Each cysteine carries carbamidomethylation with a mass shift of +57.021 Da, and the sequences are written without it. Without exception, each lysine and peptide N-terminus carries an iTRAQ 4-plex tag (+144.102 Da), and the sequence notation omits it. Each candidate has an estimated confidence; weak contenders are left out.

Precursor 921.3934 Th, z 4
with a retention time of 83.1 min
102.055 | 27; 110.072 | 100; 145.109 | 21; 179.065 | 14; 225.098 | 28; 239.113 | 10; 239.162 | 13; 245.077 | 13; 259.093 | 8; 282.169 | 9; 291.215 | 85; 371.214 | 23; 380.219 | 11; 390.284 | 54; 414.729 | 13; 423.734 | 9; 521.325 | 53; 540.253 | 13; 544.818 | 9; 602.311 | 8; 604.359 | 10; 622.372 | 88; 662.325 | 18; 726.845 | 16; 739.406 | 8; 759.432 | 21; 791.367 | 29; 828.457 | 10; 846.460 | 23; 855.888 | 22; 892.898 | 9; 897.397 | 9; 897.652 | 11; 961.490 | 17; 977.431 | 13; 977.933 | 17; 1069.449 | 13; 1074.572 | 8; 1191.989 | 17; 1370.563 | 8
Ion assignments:
- Imm-E, 102.055
- Imm-H, 110.072
- whole tag, 145.109
- internal SH, 225.098
- internal HT, 239.113
- internal DE, 245.077
- internal EE, 259.093
- b1, 282.169
- y1, 291.215
- y5-H2O²⁺, 371.214
- y5²⁺, 380.219
- y2, 390.284
- y6-H2O²⁺, 414.729
- y6²⁺, 423.734
- y3, 521.325
- b3, 540.253
- y9²⁺, 602.311
- y4-H2O, 604.359
- y4, 622.372
- b9²⁺, 662.325
- b10²⁺, 726.845
- y5, 759.432
- b11²⁺, 791.367
- y6-H2O, 828.457
- y6, 846.460
- b12²⁺, 855.888
- y7, 961.490
- b14²⁺, 977.431
- b14²⁺ isotope, 977.933
- b16-H3PO4²⁺, 1069.449
- y8, 1074.572
Call: HEEQQRELEEEEENS[Phospho]DEDELDSHTMVK
How sure: very strong
Modifications: phosphorylation on S15
Calculated monoisotopic mass: 3681.5505 Da
Mass error: -1.6 ppm
Matched intensity: 89%
Source protein: Serine/threonine-protein kinase 3 (Stk3, Q9JI10)
Position in protein: 302-328
Protein's organism: Mus musculus
Order not shown by the fragments: Q4-E9, E13-N14, S15-D18

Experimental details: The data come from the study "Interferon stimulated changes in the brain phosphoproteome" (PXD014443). Taxon: Mus musculus. Sample conditions: material: primary astrocytes; extract: singly phosphorylated peptides; fraction: 2. Digestion protease: trypsin. The instrument in this experiment was Q Exactive.